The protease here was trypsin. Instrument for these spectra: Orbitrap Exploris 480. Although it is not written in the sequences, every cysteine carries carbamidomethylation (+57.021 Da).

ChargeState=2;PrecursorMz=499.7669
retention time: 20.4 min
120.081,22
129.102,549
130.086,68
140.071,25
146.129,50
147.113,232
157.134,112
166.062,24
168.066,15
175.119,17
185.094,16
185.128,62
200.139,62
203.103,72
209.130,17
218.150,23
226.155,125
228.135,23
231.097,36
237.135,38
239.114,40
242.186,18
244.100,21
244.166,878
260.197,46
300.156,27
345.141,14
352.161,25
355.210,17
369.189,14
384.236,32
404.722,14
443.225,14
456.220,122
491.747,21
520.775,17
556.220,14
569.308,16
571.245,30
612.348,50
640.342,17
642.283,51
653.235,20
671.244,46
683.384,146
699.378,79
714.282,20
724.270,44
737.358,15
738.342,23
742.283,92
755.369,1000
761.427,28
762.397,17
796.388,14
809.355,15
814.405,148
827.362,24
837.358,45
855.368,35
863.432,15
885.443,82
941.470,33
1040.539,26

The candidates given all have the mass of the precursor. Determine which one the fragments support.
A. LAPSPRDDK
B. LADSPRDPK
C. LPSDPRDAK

Option B: LADSPRDPK.

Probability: 0.99
Annotated peaks:
129.102,y1-H2O
130.086,y1-NH3
147.113,y1
157.134,a2
185.094,internal SP
185.128,b2
226.155,y2-H2O
244.166,y2
300.156,b3
369.189,internal PRD
443.225,y8^2
456.220,internal DSPR
612.348,y5
640.342,b6
699.378,y6
737.358,b7-H2O
738.342,b7-NH3
755.369,b7
796.388,y7-H2O
814.405,y7
885.443,y8